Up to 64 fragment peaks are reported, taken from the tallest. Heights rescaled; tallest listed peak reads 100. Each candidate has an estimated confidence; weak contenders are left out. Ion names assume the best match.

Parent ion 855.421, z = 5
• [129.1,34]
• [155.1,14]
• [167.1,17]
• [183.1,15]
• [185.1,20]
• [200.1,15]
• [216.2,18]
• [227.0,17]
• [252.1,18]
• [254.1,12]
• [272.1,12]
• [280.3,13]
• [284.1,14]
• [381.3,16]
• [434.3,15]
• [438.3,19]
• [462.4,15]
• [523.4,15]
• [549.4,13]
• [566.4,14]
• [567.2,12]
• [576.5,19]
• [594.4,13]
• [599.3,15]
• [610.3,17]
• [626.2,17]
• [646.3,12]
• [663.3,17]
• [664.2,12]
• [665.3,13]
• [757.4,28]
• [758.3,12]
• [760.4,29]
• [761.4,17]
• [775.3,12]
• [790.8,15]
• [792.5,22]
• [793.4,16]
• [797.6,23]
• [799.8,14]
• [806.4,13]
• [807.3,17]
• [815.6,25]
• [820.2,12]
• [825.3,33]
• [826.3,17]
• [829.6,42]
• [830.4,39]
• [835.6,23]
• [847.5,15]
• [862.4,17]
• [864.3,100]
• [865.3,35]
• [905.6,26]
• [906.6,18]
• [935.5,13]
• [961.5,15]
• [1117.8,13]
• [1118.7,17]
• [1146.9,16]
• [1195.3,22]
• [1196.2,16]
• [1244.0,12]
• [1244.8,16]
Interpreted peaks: no assignments
Suggested sequence: no reliable match

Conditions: Sample: Mus musculus. What were the spectra measured on? Orbitrap Fusion Lumos. The fragment scans are low resolution (about ±0.5 m/z).